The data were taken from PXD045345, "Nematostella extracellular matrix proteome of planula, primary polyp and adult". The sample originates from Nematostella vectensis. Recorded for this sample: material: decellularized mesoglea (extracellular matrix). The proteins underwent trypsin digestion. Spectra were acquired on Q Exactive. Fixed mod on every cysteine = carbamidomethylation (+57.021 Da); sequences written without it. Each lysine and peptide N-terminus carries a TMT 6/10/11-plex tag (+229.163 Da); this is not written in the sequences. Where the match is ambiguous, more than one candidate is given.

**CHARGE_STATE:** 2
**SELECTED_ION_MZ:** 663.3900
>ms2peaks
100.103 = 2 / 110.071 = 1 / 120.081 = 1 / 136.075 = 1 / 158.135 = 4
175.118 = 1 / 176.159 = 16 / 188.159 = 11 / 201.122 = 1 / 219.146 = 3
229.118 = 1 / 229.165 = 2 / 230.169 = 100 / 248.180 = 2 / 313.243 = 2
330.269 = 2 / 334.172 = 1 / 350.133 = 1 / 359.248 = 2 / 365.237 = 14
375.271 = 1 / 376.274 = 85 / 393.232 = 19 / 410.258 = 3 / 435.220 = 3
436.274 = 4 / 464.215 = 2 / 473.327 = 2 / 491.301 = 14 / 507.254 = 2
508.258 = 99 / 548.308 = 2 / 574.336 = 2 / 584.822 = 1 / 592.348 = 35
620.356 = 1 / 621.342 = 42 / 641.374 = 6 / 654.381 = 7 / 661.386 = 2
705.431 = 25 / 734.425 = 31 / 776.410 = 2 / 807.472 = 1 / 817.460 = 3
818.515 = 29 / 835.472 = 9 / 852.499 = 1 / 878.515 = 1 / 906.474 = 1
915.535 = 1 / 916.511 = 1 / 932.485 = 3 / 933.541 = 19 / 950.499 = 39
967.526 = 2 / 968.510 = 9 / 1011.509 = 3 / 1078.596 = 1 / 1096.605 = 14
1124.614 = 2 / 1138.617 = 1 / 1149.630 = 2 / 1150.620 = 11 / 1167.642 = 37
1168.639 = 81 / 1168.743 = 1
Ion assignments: 376.274: y1 +K, 491.301: y2 +D, 592.348: y3 +T, 705.431: y4 +I, 818.515: y5 +I, 933.541: y6 +D, 393.232: b1 +Y, 508.258: b2 +D, 621.342: b3 +I, 734.425: b4 +I, 835.472: b5 +T, 950.499: b6 +D, 359.248: y1-NH3, 574.336: y3-H2O, 915.535: y6-H2O, 916.511: y6-NH3, 817.460: b5-H2O, 932.485: b6-H2O, 365.237: a1, 807.472: a5, 654.381: p-H2O 2+, 201.122: internal DI-CO, 229.118: internal DI, 136.075: immonium Y, 230.169: intact tag
Top candidate: YDIITDK (firm, 99%)
Elemental formula: C55[13C]8H102N10[15N]2O18; Intensity explained: 70%; Bond coverage: 6 of 6; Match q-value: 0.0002; Protein match: ZP domain-containing protein (NEMVEDRAFT_v1g211658, A7SFX2); Protein's organism: Nematostella vectensis; Measured neutral mass: 1324.765 Da; Order not fixed by the main ion series: none